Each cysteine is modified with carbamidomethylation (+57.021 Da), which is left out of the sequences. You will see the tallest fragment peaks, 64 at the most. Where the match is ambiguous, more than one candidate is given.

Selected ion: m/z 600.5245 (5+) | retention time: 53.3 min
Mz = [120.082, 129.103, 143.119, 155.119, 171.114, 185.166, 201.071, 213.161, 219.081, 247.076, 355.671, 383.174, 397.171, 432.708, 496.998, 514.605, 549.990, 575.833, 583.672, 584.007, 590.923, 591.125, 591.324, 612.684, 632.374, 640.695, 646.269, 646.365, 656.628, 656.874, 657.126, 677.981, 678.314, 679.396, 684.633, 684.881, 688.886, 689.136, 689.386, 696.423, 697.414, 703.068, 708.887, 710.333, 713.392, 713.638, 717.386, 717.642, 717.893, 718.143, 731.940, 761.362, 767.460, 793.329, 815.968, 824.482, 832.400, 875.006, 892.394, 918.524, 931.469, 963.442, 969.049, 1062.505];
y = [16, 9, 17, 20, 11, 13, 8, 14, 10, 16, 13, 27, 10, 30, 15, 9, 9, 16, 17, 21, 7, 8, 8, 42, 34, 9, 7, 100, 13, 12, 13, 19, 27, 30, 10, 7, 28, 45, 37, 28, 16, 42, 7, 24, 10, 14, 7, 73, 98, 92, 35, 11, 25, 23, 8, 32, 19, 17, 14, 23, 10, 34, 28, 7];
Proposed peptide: MDENRFVAVTSTNAAKIFNLYPRKGR
Confidence: 99%
PTMs: none
Theoretical neutral mass: 2997.5607 Da
Precursor error: +8.5 ppm
Matched intensity: 45%
Cleavages seen: 14 of 25
Source protein: Dihydropyrimidinase (DPYS, Q14117)
Protein positions: 369-394
Species: Homo sapiens
Precursor neutral mass: 2997.586 Da
Residues the ladder does not order: M1-D2, E3-R5, F18-R26
Annotation: 646.365: y17+++ | 612.684: y16+++ | 703.068: y19+++ | 731.940: y12++ | 963.442: b8 | 632.374: y10++ | 824.482: y14++ | 679.396: y18+++ | 969.049: y17++ | 696.423: y11++ | 767.460: y13++ | 793.329: b6 | 918.524: y16++ | 584.007: y15+++ isotope | 583.672: y15+++ | 143.119: int. VA-CO | 875.006: y15++ | 247.076: b2 | 575.833: y9++ | 120.082: imm(F) | 171.114: int. VA | 397.171: b6++ | 219.081: a2 | 549.990: y14+++ | 815.968: y14-NH3++ | 646.269: b5 | 1062.505: b9

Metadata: This sample is of Homo sapiens origin. enzyme=trypsin. Fragmentation was done with HCD.